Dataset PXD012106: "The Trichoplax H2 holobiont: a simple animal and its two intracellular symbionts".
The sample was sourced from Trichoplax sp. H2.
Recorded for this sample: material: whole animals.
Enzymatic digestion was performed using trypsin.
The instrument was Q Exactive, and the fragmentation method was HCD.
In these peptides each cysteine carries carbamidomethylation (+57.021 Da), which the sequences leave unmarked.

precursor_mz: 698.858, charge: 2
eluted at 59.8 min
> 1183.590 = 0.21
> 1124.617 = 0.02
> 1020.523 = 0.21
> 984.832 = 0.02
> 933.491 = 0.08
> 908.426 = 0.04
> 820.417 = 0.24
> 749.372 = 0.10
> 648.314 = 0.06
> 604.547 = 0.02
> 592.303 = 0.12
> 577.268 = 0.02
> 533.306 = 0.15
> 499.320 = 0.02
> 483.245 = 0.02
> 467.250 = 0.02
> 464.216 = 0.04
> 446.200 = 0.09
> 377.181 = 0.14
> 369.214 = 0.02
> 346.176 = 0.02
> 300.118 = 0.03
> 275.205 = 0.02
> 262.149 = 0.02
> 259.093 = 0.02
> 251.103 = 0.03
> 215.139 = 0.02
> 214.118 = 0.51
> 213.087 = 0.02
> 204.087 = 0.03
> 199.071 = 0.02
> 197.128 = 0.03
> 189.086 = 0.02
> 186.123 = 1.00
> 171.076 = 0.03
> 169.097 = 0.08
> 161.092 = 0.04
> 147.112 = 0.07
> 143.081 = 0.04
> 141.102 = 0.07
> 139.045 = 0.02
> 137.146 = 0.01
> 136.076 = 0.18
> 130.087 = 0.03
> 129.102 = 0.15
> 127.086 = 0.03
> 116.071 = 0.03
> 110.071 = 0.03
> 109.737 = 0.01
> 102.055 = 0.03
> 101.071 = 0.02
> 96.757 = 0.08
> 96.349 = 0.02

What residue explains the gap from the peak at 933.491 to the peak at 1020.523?
The two peaks differ by 87.032; this matches serine (S), residue mass 87.032.

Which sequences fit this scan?
  NVYSIATDGSNKK	99%

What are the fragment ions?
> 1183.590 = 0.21 [y11]
> 1124.617 = 0.02 [none]
> 1020.523 = 0.21 [y10]
> 984.832 = 0.02 [none]
> 933.491 = 0.08 [y9]
> 908.426 = 0.04 [none]
> 820.417 = 0.24 [y8]
> 749.372 = 0.10 [b7]
> 648.314 = 0.06 [none]
> 604.547 = 0.02 [none]
> 592.303 = 0.12 [y11++]
> 577.268 = 0.02 [none]
> 533.306 = 0.15 [y5]
> 499.320 = 0.02 [none]
> 483.245 = 0.02 [none]
> 467.250 = 0.02 [y9++]
> 464.216 = 0.04 [b4]
> 446.200 = 0.09 [b4-H2O]
> 377.181 = 0.14 [b3]
> 369.214 = 0.02 [none]
> 346.176 = 0.02 [none]
> 300.118 = 0.03 [none]
> 275.205 = 0.02 [y2]
> 262.149 = 0.02 [none]
> 259.093 = 0.02 [none]
> 251.103 = 0.03 [internal YS]
> 215.139 = 0.02 [none]
> 214.118 = 0.51 [b2]
> 213.087 = 0.02 [none]
> 204.087 = 0.03 [none]
> 199.071 = 0.02 [none]
> 197.128 = 0.03 [none]
> 189.086 = 0.02 [none]
> 186.123 = 1.00 [a2]
> 171.076 = 0.03 [none]
> 169.097 = 0.08 [none]
> 161.092 = 0.04 [none]
> 147.112 = 0.07 [y1]
> 143.081 = 0.04 [none]
> 141.102 = 0.07 [none]
> 139.045 = 0.02 [none]
> 137.146 = 0.01 [none]
> 136.076 = 0.18 [immonium Y]
> 130.087 = 0.03 [y1-NH3]
> 129.102 = 0.15 [y1-H2O]
> 127.086 = 0.03 [none]
> 116.071 = 0.03 [none]
> 110.071 = 0.03 [none]
> 109.737 = 0.01 [none]
> 102.055 = 0.03 [none]
> 101.071 = 0.02 [none]
> 96.757 = 0.08 [none]
> 96.349 = 0.02 [none]

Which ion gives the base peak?
The peak at m/z 186.123 comes from a2, that is, the first 2 residues (NV), charge 1+, minus CO.